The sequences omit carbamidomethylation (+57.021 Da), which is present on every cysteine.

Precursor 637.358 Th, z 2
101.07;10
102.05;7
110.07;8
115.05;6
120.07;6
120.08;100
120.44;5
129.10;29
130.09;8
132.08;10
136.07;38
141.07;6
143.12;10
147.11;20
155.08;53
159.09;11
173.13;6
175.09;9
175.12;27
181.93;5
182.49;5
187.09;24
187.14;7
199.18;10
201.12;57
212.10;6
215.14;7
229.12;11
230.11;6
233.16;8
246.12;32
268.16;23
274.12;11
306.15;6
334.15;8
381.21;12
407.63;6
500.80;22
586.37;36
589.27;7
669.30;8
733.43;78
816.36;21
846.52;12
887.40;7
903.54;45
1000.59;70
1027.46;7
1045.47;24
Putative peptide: SWPGIFGQILR
How sure: 0.99
Close rivals: none close
Formula: C61H92N16O14 | Intensity explained: 56% | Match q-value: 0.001 | Taxon: Mytilus edulis | Residues the ladder does not order: S1-W2, G7-L10
Explained peaks:
F immonium 120.08
y6 733.43
y9 1000.59
internal PG 155.08
y8 903.54
y5 586.37
a2 246.12
y1 175.12
internal PGI 268.16
y9^2 500.80
y7 846.52
W immonium 159.09
b2 274.12
Q immonium 101.07

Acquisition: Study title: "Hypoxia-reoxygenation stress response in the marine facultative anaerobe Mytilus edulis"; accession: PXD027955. The sample was prepared from Mytilus edulis. Experimental condition: material: digestive gland mitochondria; extract: phosphoprotein enrichment; treatment: normoxic control. The proteins underwent trypsin digestion. The peptides were measured on Q Exactive.